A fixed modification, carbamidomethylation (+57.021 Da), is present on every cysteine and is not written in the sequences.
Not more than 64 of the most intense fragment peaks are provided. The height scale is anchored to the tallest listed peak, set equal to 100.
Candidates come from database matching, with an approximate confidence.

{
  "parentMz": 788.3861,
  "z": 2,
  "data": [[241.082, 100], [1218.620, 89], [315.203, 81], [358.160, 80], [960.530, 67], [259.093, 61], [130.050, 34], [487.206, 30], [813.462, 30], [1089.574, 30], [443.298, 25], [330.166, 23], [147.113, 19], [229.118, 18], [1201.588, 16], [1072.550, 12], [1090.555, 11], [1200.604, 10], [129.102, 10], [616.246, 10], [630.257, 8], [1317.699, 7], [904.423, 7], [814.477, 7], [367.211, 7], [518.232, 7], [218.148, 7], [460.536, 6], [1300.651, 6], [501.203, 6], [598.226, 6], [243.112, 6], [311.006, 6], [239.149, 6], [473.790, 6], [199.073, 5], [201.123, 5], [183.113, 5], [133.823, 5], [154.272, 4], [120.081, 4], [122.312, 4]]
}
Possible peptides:
#1 [Acetyl]-SEVEEFNQQKPAK - secure, 99%
PTMs: acetylation on the N-terminus
Chemical formula: C68H106N18O25
Mass error: -0.0 ppm
Bonds covered: 10 of 12
Protein match: Pre-mRNA-splicing factor 38 (LOC113494608, A0A7E5VKM9)
Location: 2-14
Order not shown by the fragments: N7-Q9
Labelled peaks:
147.113	y1
218.148	y2
315.203	y3
443.298	y4
813.462	y7
960.530	y8
1089.574	y9
1218.620	y10
1317.699	y11
130.050	b1
259.093	b2
358.160	b3
487.206	b4
616.246	b5
129.102	y1-18
201.123	y2-17
1072.550	y9-17
1200.604	y10-18
1201.588	y10-17
1300.651	y11-17
241.082	b2-18
598.226	b5-18
330.166	a3
229.118	internal EV
120.081	imm(F)

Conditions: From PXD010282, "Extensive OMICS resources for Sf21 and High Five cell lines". The study's record names Spodoptera frugiperda and Trichoplusia ni. Conditions of this sample: strain: High Five; material: cells; extract: tryptic peptides, high pH reversed-phase prefractionated; method: MaxQuant Andromeda peak list, HCD FTMS. Enzyme used for proteolysis: trypsin. The software merged each recognised isotope cluster into one peak at charge 1.